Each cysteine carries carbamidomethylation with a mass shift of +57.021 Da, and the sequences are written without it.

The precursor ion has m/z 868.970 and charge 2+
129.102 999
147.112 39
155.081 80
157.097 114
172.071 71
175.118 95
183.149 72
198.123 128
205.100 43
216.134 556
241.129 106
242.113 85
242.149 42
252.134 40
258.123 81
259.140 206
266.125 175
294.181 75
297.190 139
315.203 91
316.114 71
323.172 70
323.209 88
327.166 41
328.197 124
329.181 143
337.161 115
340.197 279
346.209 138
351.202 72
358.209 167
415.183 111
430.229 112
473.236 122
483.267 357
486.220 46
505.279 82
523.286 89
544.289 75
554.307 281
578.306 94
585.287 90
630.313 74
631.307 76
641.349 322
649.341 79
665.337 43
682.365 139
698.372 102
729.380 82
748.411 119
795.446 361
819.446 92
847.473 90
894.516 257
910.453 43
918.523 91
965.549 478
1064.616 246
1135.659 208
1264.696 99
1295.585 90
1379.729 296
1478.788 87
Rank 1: [+43.0058]-SKVDEAVAVLQAHQAK 0.99
Chemical formula: C74H125N23O25 | Monoisotopic mass: 1735.9217 Da | Bonds covered: 13 of 15
Matched peaks:
129.102 999 y1-H2O
147.112 39 y1
155.081 80 n/a
157.097 114 n/a
172.071 71 n/a
175.118 95 n/a
183.149 72 n/a
198.123 128 n/a
205.100 43 n/a
216.134 556 n/a
241.129 106 b2-H2O
242.113 85 b2-NH3
242.149 42 internal LQ
252.134 40 n/a
258.123 81 n/a
259.140 206 b2
266.125 175 internal HQ
294.181 75 n/a
297.190 139 n/a
315.203 91 n/a
316.114 71 internal DEA
323.172 70 n/a
323.209 88 n/a
327.166 41 n/a
328.197 124 y3-H2O
329.181 143 y3-NH3
337.161 115 internal QAH
340.197 279 b3-H2O
346.209 138 y3
351.202 72 n/a
358.209 167 b3
415.183 111 internal VDEA
430.229 112 n/a
473.236 122 b4
483.267 357 y4
486.220 46 n/a
505.279 82 n/a
523.286 89 n/a
544.289 75 n/a
554.307 281 y5
578.306 94 n/a
585.287 90 n/a
630.313 74 n/a
631.307 76 n/a
641.349 322 n/a
649.341 79 n/a
665.337 43 y6-NH3
682.365 139 y6
698.372 102 n/a
729.380 82 n/a
748.411 119 n/a
795.446 361 y7
819.446 92 n/a
847.473 90 n/a
894.516 257 y8
910.453 43 n/a
918.523 91 n/a
965.549 478 y9
1064.616 246 y10
1135.659 208 y11
1264.696 99 y12
1295.585 90 n/a
1379.729 296 y13
1478.788 87 y14

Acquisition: Sample from Homo sapiens. Proteolysis: trypsin. The experiment used HCD for fragmentation.